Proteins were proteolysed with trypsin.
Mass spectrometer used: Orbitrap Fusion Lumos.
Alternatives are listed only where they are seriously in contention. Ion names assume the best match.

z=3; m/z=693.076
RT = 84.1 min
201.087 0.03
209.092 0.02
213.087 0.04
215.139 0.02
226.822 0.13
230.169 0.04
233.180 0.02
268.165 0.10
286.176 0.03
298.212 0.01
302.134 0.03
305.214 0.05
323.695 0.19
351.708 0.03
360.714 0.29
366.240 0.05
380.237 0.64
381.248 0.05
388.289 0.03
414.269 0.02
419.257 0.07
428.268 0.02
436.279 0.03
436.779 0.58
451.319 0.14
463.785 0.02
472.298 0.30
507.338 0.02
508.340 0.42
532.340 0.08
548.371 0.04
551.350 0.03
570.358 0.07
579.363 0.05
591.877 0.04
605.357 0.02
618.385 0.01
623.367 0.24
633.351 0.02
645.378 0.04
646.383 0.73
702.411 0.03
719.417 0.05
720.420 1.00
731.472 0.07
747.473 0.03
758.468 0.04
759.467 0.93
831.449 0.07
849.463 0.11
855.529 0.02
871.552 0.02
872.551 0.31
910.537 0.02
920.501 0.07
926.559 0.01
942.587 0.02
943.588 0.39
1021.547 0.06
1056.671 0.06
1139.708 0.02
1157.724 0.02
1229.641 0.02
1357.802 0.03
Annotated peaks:
ion	m/z
int(AE)	201.087
int(PN(+0.98))	213.087
int(LT)	215.139
int(ALT-H2O)	268.165
int(ALT)	286.176
int(ILA)	298.212
int(TAE)	302.134
tag ion	305.214
y(4)++	360.714
b(1)	419.257
y(1)	451.319
y(2)	508.340
b(2)	532.340
y(3)-H2O	605.357
a(3)	618.385
y(3)	623.367
b(3)	646.383
y(4)-H2O	702.411
y(4)	720.420
a(4)	731.472
b(4)	759.467
y(5)-H2O	831.449
y(5)	849.463
b(5)-NH3	855.529
b(5)	872.551
y(6)	920.501
b(6)-NH3	926.559
b(6)	943.588
y(7)	1021.547
b(7)	1056.671
b(8)-H2O	1139.708
b(8)	1157.724
b(10)	1357.802
Top candidate: (+304.21)-NLNILALTAEPN(+0.98)GK(+304.21)
P(correct): 99%
Next best: none in contention
Modifications: a TMTpro tag on the N-terminus, deamidation on N12 and a TMTpro tag on K14; Elemental formula: C80[13C]14H159N19[15N]4O28; Theoretical neutral mass: 2076.2076 Da; Bond coverage: 13 of 13; Protein: Isoleucine--tRNA ligase (ileS, Q6MKX0); Location: 1022-1035; Order taken from the database: none